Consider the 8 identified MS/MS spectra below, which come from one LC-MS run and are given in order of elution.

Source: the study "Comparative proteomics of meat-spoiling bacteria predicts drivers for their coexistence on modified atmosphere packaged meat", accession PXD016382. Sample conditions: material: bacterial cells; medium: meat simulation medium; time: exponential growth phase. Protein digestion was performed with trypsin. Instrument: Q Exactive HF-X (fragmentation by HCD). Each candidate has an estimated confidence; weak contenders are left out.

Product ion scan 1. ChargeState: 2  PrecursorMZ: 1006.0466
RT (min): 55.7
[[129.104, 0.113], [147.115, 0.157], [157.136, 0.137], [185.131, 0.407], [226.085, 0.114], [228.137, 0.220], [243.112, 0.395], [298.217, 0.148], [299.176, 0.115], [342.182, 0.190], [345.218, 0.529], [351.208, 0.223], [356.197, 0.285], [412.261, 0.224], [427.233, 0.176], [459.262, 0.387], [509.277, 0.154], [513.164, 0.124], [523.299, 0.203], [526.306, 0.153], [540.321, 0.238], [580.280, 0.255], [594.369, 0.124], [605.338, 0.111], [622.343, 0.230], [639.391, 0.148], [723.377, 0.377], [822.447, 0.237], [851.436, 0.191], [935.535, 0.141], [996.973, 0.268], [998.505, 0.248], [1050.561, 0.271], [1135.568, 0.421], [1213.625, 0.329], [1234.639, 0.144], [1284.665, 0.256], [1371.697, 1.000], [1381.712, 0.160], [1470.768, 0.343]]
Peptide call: LALNQVSAYDIVTYNPTK via the M+1 peak [0.99]
Fragment ions:
[[129.104, 0.113] y(1)-H2O, [147.115, 0.157] y(1), [157.136, 0.137] a(2), [185.131, 0.407] b(2), [226.085, 0.114] n/a, [228.137, 0.220] int LN, [243.112, 0.395] int NQ, [298.217, 0.148] b(3), [299.176, 0.115] int ALN, [342.182, 0.190] int NQV, [345.218, 0.529] y(3), [351.208, 0.223] n/a, [356.197, 0.285] int LNQ, [412.261, 0.224] b(4), [427.233, 0.176] int ALNQ, [459.262, 0.387] y(4), [509.277, 0.154] n/a, [513.164, 0.124] n/a, [523.299, 0.203] b(5)-NH3, [526.306, 0.153] n/a, [540.321, 0.238] b(5), [580.280, 0.255] n/a, [594.369, 0.124] n/a, [605.338, 0.111] n/a, [622.343, 0.230] n/a, [639.391, 0.148] b(6), [723.377, 0.377] y(6), [822.447, 0.237] y(7), [851.436, 0.191] n/a, [935.535, 0.141] y(8), [996.973, 0.268] n/a, [998.505, 0.248] n/a, [1050.561, 0.271] y(9), [1135.568, 0.421] n/a, [1213.625, 0.329] y(10), [1234.639, 0.144] n/a, [1284.665, 0.256] y(11), [1371.697, 1.000] y(12), [1381.712, 0.160] n/a, [1470.768, 0.343] y(13)]

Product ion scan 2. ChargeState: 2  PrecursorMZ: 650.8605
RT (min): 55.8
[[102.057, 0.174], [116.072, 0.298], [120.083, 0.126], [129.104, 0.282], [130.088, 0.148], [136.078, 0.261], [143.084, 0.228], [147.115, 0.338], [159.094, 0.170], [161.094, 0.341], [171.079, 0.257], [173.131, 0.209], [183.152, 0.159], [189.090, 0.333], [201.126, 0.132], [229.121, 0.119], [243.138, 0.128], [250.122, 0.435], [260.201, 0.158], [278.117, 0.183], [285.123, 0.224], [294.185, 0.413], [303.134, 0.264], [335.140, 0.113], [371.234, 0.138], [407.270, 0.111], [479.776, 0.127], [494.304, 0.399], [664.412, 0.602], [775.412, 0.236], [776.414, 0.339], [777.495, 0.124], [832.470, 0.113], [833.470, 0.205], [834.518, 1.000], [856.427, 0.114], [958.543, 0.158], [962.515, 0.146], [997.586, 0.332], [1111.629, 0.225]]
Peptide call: STNYGLGISIFK via the M+1 peak [0.99]
Fragment ions:
[[102.057, 0.174] n/a, [116.072, 0.298] n/a, [120.083, 0.126] F immonium, [129.104, 0.282] y(1)-H2O, [130.088, 0.148] y(1)-NH3, [136.078, 0.261] Y immonium, [143.084, 0.228] n/a, [147.115, 0.338] y(1), [159.094, 0.170] n/a, [161.094, 0.341] a(2), [171.079, 0.257] b(2)-H2O, [173.131, 0.209] int IS-CO, [183.152, 0.159] n/a, [189.090, 0.333] b(2), [201.126, 0.132] int IS, [229.121, 0.119] n/a, [243.138, 0.128] n/a, [250.122, 0.435] int NY-CO, [260.201, 0.158] n/a, [278.117, 0.183] int NY, [285.123, 0.224] b(3)-H2O, [294.185, 0.413] y(2), [303.134, 0.264] b(3), [335.140, 0.113] int NYG, [371.234, 0.138] int LGIS, [407.270, 0.111] y(3), [479.776, 0.127] n/a, [494.304, 0.399] y(4), [664.412, 0.602] y(6), [775.412, 0.236] n/a, [776.414, 0.339] n/a, [777.495, 0.124] y(7), [832.470, 0.113] n/a, [833.470, 0.205] n/a, [834.518, 1.000] y(8), [856.427, 0.114] n/a, [958.543, 0.158] n/a, [962.515, 0.146] n/a, [997.586, 0.332] y(9), [1111.629, 0.225] y(10)]

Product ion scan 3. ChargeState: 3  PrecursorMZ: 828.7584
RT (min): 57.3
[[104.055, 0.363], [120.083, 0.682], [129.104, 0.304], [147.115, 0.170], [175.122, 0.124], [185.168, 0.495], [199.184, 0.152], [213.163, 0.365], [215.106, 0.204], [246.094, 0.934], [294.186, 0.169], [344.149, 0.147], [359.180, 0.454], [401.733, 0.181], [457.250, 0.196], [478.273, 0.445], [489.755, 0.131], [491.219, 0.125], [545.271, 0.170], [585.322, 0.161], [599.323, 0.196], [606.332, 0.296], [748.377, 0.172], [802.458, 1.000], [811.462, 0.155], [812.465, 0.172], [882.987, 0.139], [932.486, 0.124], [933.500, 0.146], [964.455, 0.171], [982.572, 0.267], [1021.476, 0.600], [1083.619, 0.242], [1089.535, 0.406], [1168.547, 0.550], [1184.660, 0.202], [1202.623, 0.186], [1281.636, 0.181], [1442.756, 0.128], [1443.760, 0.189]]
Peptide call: VDEFIKNDQILFGSEYQYFK via the M+1 peak [0.99]
Fragment ions:
[[104.055, 0.363] n/a, [120.083, 0.682] F immonium, [129.104, 0.304] y(1)-H2O, [147.115, 0.170] y(1), [175.122, 0.124] n/a, [185.168, 0.495] n/a, [199.184, 0.152] n/a, [213.163, 0.365] n/a, [215.106, 0.204] b(2), [246.094, 0.934] n/a, [294.186, 0.169] y(2), [344.149, 0.147] b(3), [359.180, 0.454] n/a, [401.733, 0.181] n/a, [457.250, 0.196] y(3), [478.273, 0.445] n/a, [489.755, 0.131] n/a, [491.219, 0.125] b(4), [545.271, 0.170] b(9)²⁺, [585.322, 0.161] n/a, [599.323, 0.196] n/a, [606.332, 0.296] n/a, [748.377, 0.172] y(5), [802.458, 1.000] n/a, [811.462, 0.155] n/a, [812.465, 0.172] n/a, [882.987, 0.139] n/a, [932.486, 0.124] n/a, [933.500, 0.146] n/a, [964.455, 0.171] y(7), [982.572, 0.267] n/a, [1021.476, 0.600] y(8), [1083.619, 0.242] n/a, [1089.535, 0.406] b(9), [1168.547, 0.550] y(9), [1184.660, 0.202] n/a, [1202.623, 0.186] b(10), [1281.636, 0.181] y(10), [1442.756, 0.128] n/a, [1443.760, 0.189] n/a]

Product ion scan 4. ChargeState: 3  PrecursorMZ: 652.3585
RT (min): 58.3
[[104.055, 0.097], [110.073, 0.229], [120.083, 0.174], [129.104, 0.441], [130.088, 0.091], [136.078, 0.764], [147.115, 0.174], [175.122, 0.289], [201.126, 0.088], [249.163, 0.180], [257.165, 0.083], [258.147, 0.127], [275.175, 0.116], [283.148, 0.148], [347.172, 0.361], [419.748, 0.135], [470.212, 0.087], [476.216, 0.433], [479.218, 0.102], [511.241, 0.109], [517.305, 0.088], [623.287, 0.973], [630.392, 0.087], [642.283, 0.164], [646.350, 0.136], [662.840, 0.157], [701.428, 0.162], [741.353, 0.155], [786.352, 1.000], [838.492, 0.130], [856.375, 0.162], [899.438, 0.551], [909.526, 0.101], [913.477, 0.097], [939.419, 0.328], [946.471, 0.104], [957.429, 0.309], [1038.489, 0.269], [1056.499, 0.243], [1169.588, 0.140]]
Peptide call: KDELSMIEVAHAILEQK via the M+1 peak [0.99]
Fragment ions:
[[104.055, 0.097] M immonium, [110.073, 0.229] H immonium, [120.083, 0.174] n/a, [129.104, 0.441] y(1)-H2O, [130.088, 0.091] y(1)-NH3, [136.078, 0.764] n/a, [147.115, 0.174] y(1), [175.122, 0.289] n/a, [201.126, 0.088] n/a, [249.163, 0.180] n/a, [257.165, 0.083] y(2)-H2O, [258.147, 0.127] y(2)-NH3, [275.175, 0.116] y(2), [283.148, 0.148] n/a, [347.172, 0.361] n/a, [419.748, 0.135] y(7)²⁺, [470.212, 0.087] n/a, [476.216, 0.433] n/a, [479.218, 0.102] n/a, [511.241, 0.109] n/a, [517.305, 0.088] y(4), [623.287, 0.973] n/a, [630.392, 0.087] y(5), [642.283, 0.164] n/a, [646.350, 0.136] prec-NH3³⁺, [662.840, 0.157] b(12)²⁺, [701.428, 0.162] y(6), [741.353, 0.155] n/a, [786.352, 1.000] n/a, [838.492, 0.130] y(7), [856.375, 0.162] n/a, [899.438, 0.551] n/a, [909.526, 0.101] y(8), [913.477, 0.097] y(16)²⁺, [939.419, 0.328] n/a, [946.471, 0.104] b(8), [957.429, 0.309] n/a, [1038.489, 0.269] n/a, [1056.499, 0.243] n/a, [1169.588, 0.140] n/a]

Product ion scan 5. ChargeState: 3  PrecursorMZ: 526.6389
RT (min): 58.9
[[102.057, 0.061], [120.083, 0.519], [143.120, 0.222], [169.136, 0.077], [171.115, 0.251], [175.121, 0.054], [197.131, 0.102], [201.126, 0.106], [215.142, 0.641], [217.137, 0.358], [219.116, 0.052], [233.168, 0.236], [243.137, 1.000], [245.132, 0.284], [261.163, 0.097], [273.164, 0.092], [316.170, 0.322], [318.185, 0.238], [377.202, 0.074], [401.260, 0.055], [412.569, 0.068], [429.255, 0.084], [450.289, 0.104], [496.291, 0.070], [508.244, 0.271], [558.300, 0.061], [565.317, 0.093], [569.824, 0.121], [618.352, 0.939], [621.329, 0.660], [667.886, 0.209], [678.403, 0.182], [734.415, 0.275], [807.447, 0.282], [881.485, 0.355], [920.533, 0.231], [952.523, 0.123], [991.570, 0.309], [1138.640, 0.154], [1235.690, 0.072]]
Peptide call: IEVPFALELDRFK via the M+1 peak [0.99]
Fragment ions:
[[102.057, 0.061] E immonium, [120.083, 0.519] F immonium, [143.120, 0.222] n/a, [169.136, 0.077] int VP-CO, [171.115, 0.251] n/a, [175.121, 0.054] n/a, [197.131, 0.102] int VP, [201.126, 0.106] n/a, [215.142, 0.641] a(2), [217.137, 0.358] y(3)-NH3²⁺, [219.116, 0.052] int FA, [233.168, 0.236] n/a, [243.137, 1.000] b(2), [245.132, 0.284] int PF, [261.163, 0.097] n/a, [273.164, 0.092] n/a, [316.170, 0.322] int PFA, [318.185, 0.238] n/a, [377.202, 0.074] n/a, [401.260, 0.055] n/a, [412.569, 0.068] y(10)³⁺, [429.255, 0.084] int PFAL, [450.289, 0.104] y(3), [496.291, 0.070] y(8)²⁺, [508.244, 0.271] n/a, [558.300, 0.061] int PFALE, [565.317, 0.093] y(4), [569.824, 0.121] y(9)²⁺, [618.352, 0.939] y(10)²⁺, [621.329, 0.660] n/a, [667.886, 0.209] y(11)²⁺, [678.403, 0.182] y(5), [734.415, 0.275] n/a, [807.447, 0.282] y(6), [881.485, 0.355] b(8)-H2O, [920.533, 0.231] y(7), [952.523, 0.123] n/a, [991.570, 0.309] y(8), [1138.640, 0.154] y(9), [1235.690, 0.072] y(10)]

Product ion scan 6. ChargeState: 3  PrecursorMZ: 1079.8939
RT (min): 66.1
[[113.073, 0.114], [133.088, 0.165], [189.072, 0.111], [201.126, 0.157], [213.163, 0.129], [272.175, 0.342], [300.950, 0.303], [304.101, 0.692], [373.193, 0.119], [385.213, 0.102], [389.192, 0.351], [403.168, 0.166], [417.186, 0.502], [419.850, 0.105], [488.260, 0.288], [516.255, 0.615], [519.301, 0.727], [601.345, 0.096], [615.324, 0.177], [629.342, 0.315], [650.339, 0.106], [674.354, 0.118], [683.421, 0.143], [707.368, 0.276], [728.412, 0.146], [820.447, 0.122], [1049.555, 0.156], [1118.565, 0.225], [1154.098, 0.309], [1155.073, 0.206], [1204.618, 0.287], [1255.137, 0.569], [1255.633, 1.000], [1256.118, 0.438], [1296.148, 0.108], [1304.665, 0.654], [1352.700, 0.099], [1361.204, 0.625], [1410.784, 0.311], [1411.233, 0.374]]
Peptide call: GMDIVIVTTANTDEESRELLTQLGMPFQK via the M+1 peak [0.90]
Fragment ions:
[[113.073, 0.114] n/a, [133.088, 0.165] n/a, [189.072, 0.111] b(2), [201.126, 0.157] int VT, [213.163, 0.129] int IV, [272.175, 0.342] n/a, [300.950, 0.303] n/a, [304.101, 0.692] b(3), [373.193, 0.119] int PFQ, [385.213, 0.102] n/a, [389.192, 0.351] a(4), [403.168, 0.166] n/a, [417.186, 0.502] b(4), [419.850, 0.105] n/a, [488.260, 0.288] a(5), [516.255, 0.615] b(5), [519.301, 0.727] y(4), [601.345, 0.096] a(6), [615.324, 0.177] n/a, [629.342, 0.315] b(6), [650.339, 0.106] y(5), [674.354, 0.118] n/a, [683.421, 0.143] n/a, [707.368, 0.276] y(6), [728.412, 0.146] b(7), [820.447, 0.122] y(7), [1049.555, 0.156] y(9), [1118.565, 0.225] y(19)²⁺, [1154.098, 0.309] y(20)²⁺, [1155.073, 0.206] n/a, [1204.618, 0.287] y(21)²⁺, [1255.137, 0.569] y(22)²⁺, [1255.633, 1.000] y(22)²⁺+i, [1256.118, 0.438] n/a, [1296.148, 0.108] y(23)-NH3²⁺, [1304.665, 0.654] y(23)²⁺, [1352.700, 0.099] y(24)-NH3²⁺, [1361.204, 0.625] y(24)²⁺, [1410.784, 0.311] n/a, [1411.233, 0.374] n/a]

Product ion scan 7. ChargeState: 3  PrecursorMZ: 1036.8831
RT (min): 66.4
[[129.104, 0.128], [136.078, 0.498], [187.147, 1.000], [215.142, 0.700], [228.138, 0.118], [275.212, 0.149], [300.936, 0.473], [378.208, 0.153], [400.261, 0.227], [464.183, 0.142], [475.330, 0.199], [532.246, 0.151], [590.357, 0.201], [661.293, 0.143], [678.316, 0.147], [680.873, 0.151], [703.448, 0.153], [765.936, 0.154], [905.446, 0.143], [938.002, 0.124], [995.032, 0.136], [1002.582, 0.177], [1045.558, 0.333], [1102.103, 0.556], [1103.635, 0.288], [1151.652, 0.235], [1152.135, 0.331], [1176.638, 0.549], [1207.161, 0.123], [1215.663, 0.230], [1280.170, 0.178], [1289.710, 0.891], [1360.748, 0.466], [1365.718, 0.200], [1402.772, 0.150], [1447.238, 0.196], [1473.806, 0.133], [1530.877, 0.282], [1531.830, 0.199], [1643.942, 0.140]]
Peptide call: TLYGNEQVLTNC[Carbamidomethyl]ALGLAGETGELIDSIKK via the M+1 peak [0.99]
Fragment ions:
[[129.104, 0.128] y(1)-H2O, [136.078, 0.498] Y immonium, [187.147, 1.000] a(2), [215.142, 0.700] b(2), [228.138, 0.118] int QV, [275.212, 0.149] y(2), [300.936, 0.473] n/a, [378.208, 0.153] b(3), [400.261, 0.227] y(7)-NH3²⁺, [464.183, 0.142] int YGNE, [475.330, 0.199] y(4), [532.246, 0.151] b(5)-NH3, [590.357, 0.201] y(5), [661.293, 0.143] b(6)-NH3, [678.316, 0.147] b(6), [680.873, 0.151] y(13)²⁺, [703.448, 0.153] y(6), [765.936, 0.154] y(15)²⁺, [905.446, 0.143] b(8), [938.002, 0.124] y(18)²⁺, [995.032, 0.136] y(19)²⁺, [1002.582, 0.177] y(9), [1045.558, 0.333] y(20)²⁺, [1102.103, 0.556] y(21)²⁺, [1103.635, 0.288] y(10), [1151.652, 0.235] n/a, [1152.135, 0.331] n/a, [1176.638, 0.549] n/a, [1207.161, 0.123] y(23)-NH3²⁺, [1215.663, 0.230] y(23)²⁺, [1280.170, 0.178] y(24)²⁺, [1289.710, 0.891] y(12), [1360.748, 0.466] y(13), [1365.718, 0.200] y(26)²⁺, [1402.772, 0.150] n/a, [1447.238, 0.196] y(27)²⁺, [1473.806, 0.133] n/a, [1530.877, 0.282] y(15), [1531.830, 0.199] n/a, [1643.942, 0.140] y(16)]

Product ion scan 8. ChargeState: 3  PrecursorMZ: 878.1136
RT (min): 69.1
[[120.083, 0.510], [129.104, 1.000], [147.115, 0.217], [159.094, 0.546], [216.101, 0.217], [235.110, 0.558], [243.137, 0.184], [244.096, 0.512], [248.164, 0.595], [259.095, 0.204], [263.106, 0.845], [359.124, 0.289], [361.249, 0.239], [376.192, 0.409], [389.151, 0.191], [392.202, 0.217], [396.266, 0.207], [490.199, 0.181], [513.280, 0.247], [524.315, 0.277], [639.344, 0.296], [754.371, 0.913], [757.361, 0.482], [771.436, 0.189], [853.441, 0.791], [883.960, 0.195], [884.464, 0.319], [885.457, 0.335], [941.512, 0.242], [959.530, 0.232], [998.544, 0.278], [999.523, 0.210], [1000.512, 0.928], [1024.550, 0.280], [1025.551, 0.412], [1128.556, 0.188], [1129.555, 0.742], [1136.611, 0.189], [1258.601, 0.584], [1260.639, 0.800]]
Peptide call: DFIKPGITSWDIEEFVDDYITK via the M+1 peak [0.99]
Fragment ions:
[[120.083, 0.510] F immonium, [129.104, 1.000] y(1)-H2O, [147.115, 0.217] y(1), [159.094, 0.546] W immonium, [216.101, 0.217] n/a, [235.110, 0.558] a(2), [243.137, 0.184] int IE, [244.096, 0.512] n/a, [248.164, 0.595] y(2), [259.095, 0.204] int EE, [263.106, 0.845] b(2), [359.124, 0.289] n/a, [361.249, 0.239] y(3), [376.192, 0.409] b(3), [389.151, 0.191] int SWD, [392.202, 0.217] n/a, [396.266, 0.207] int IKPG, [490.199, 0.181] int TSWD, [513.280, 0.247] n/a, [524.315, 0.277] y(4), [639.344, 0.296] y(5), [754.371, 0.913] y(6), [757.361, 0.482] n/a, [771.436, 0.189] n/a, [853.441, 0.791] y(7), [883.960, 0.195] n/a, [884.464, 0.319] n/a, [885.457, 0.335] n/a, [941.512, 0.242] n/a, [959.530, 0.232] b(9), [998.544, 0.278] n/a, [999.523, 0.210] n/a, [1000.512, 0.928] y(8), [1024.550, 0.280] n/a, [1025.551, 0.412] n/a, [1128.556, 0.188] n/a, [1129.555, 0.742] y(9), [1136.611, 0.189] n/a, [1258.601, 0.584] y(10), [1260.639, 0.800] b(11)]